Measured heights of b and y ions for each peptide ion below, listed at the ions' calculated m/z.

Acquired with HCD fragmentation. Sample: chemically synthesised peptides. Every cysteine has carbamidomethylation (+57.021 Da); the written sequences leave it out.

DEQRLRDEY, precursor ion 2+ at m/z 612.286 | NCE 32
182.081,"530" [y1]  245.077,"221" [b2]  311.124,"18" [y2]  399.714,"316" [b6^2]
426.222,"47" [y6^2]  457.228,"965" [b7^2]  490.251,"827" [y7^2]  521.749,"285" [b8^2]
529.237,"94" [b4]  554.773,"999" [y8^2]  582.252,"147" [y4]  642.321,"63" [b5]
695.336,"219" [y5]

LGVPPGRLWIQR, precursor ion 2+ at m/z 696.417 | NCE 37
171.113,"277" [b2]  175.119,"999" [y1]  270.181,"125" [b3]  303.178,"91" [y2]
367.234,"35" [b4]  416.262,"70" [y3]  513.304,"82" [y8^2]  561.830,"998" [y9^2]
602.341,"125" [y4]  611.364,"115" [y10^2]  639.875,"53" [y11^2]  677.409,"77" [b7]
715.425,"154" [y5]  976.573,"60" [b9]  1025.600,"86" [y8]  1089.657,"70" [b10]
1122.653,"122" [y9]  1217.715,"167" [b11]

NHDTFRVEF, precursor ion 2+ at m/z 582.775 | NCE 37
166.086,"147" [y1]  252.109,"603" [b2]  295.129,"10" [y2]  367.136,"89" [b3]
386.180,"40" [b6^2]  394.197,"14" [y3]  435.714,"4" [b7^2]  468.184,"29" [b4]
500.236,"20" [b8^2]  525.754,"240" [y8^2]  550.298,"128" [y4]  615.252,"14" [b5]
697.367,"175" [y5]  771.353,"15" [b6]  798.414,"686" [y6]  870.422,"13" [b7]
913.441,"999" [y7]  999.464,"6" [b8]  1050.500,"16" [y8]

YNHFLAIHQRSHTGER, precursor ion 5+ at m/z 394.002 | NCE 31
175.119,"517" [y1]  208.090,"25" [b3^2]  231.619,"27" [y4^2]  324.165,"67" [y8^3]
361.183,"336" [y3]  369.852,"706" [y9^3]  407.546,"61" [y10^3]  415.172,"165" [b3]
421.715,"136" [y7^2]  431.225,"219" [y11^3]  462.231,"321" [y4]  485.744,"772" [y8^2]
517.943,"64" [y13^3]  554.274,"999" [y9^2]  610.816,"192" [y10^2]  646.334,"498" [y11^2]
686.322,"61" [y6]  702.876,"120" [y12^2]

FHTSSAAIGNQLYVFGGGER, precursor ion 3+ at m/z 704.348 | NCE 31
175.119,"121" [y1]  238.117,"22" [y5^2]  285.135,"167" [b2]  351.664,"31" [b7^2]
361.183,"43" [y3]  361.185,"43" [y7^2]  386.182,"71" [b3]  408.206,"44" [b8^2]
418.204,"77" [y4]  436.717,"42" [b9^2]  442.717,"21" [y8^2]  475.226,"437" [y5]
493.738,"80" [b10^2]  499.259,"64" [y9^2]  557.767,"319" [b11^2]  614.309,"133" [b12^2]
622.294,"839" [y6]  631.283,"110" [b6]  695.841,"83" [b13^2]  702.321,"442" [b7]
721.363,"637" [y7]  815.405,"296" [b8]  872.426,"152" [b9]  884.426,"999" [y8]
997.510,"339" [y9]  1114.528,"177" [b11]  1125.569,"91" [y10]  1227.612,"77" [b12]
1239.612,"35" [y11]

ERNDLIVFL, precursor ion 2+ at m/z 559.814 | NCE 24
132.102,"66" [y1]  279.170,"563" [y2]  314.656,"6" [b5^2]  371.198,"42" [b6^2]
378.239,"53" [y3]  420.732,"123" [b7^2]  491.323,"6" [y4]  494.267,"86" [b8^2]
515.221,"11" [b4]  628.305,"58" [b5]  741.389,"378" [b6]  840.457,"999" [b7]
987.526,"168" [b8]

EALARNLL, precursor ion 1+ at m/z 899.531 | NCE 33
201.087,"322" [b2]  314.171,"459" [b3]  359.229,"85" [y3]  385.208,"258" [b4]
515.330,"204" [y4]  541.309,"887" [b5]  586.367,"169" [y5]  655.352,"449" [b6]
699.451,"84" [y6]  768.436,"497" [b7]  770.488,"999" [y7]

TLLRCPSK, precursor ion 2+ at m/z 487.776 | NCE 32
147.113,"315" [y1]  215.139,"487" [b2]  234.145,"57" [y2]  322.681,"102" [b5^2]
324.168,"7" [y5^2]  328.223,"21" [b3]  331.198,"142" [y3]  371.207,"24" [b6^2]
380.710,"199" [y6^2]  414.723,"22" [b7^2]  437.252,"338" [y7^2]  484.324,"170" [b4]
491.228,"97" [y4]  644.355,"284" [b5]  647.329,"261" [y5]  741.408,"13" [b6]
760.413,"999" [y6]  828.440,"255" [b7]  873.497,"82" [y7]

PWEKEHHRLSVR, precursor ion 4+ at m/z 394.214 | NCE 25
175.119,"20" [y1]  284.139,"44" [b2]  302.179,"117" [y7^3]  315.706,"23" [y5^2]
335.663,"18" [b5^2]  345.193,"14" [y8^3]  361.219,"11" [y3]  367.518,"11" [b8^3]
384.235,"218" [y6^2]  387.892,"55" [y9^3]  404.193,"22" [b6^2]  413.182,"12" [b3]
430.906,"156" [y10^3]  452.765,"135" [y7^2]  492.932,"999" [y11^3]  517.286,"97" [y8^2]
541.277,"12" [b4]  581.334,"166" [y9^2]  645.855,"135" [y10^2]

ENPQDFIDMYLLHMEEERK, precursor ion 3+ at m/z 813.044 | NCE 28
147.113,"40" [y1]  244.093,"229" [b2]  303.214,"105" [y2]  341.146,"949" [b3]
432.257,"109" [y3]  479.724,"43" [y7^2]  536.266,"36" [y8^2]  561.299,"41" [y4]
674.340,"54" [y10^2]  690.342,"134" [y5]  739.860,"162" [y11^2]  797.374,"301" [y12^2]
821.382,"159" [y6]  853.916,"316" [y13^2]  927.450,"563" [y14^2]  958.441,"168" [y7]
984.963,"999" [y15^2]  1048.993,"262" [y16^2]  1071.525,"110" [y8]  1097.519,"668" [y17^2]